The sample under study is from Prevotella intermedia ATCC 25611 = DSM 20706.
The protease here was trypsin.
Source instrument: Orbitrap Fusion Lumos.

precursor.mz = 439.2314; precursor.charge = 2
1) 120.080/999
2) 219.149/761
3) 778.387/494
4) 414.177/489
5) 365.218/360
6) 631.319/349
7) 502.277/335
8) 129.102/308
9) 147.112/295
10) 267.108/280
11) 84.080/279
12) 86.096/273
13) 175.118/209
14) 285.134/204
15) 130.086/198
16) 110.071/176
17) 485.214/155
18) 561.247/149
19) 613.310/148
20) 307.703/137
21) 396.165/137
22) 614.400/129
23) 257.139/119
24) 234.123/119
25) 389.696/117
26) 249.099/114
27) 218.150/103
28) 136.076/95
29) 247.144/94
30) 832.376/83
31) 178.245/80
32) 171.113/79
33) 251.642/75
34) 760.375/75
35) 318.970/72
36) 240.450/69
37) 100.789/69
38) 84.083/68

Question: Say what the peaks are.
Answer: [(147.112, "y1"), (218.150, "y2"), (365.218, "y3"), (502.277, "y4"), (251.642, "y4++"), (631.319, "y5"), (778.387, "y6"), (389.696, "y6++"), (247.144, "b2"), (129.102, "y1-H2O"), (130.086, "y1-NH3"), (613.310, "y5-H2O"), (760.375, "y6-H2O"), (219.149, "a2"), (249.099, "int. EH-H2O"), (257.139, "int. HF-CO"), (267.108, "int. EH"), (285.134, "int. HF"), (396.165, "int. FEH-H2O"), (414.177, "int. FEH"), (485.214, "int. EHFA"), (561.247, "int. FEHF"), (84.080, "imm. K-NH3"), (110.071, "imm. H"), (120.080, "imm. F")]

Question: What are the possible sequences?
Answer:
1) VFEHFAK: 99%

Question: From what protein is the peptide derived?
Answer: Cytosol non-specific dipeptidase (PIOMA14_II_0076, A0A0T7ANJ3), residues 72 to 78; the same sequence is also encoded elsewhere (other genes: 11).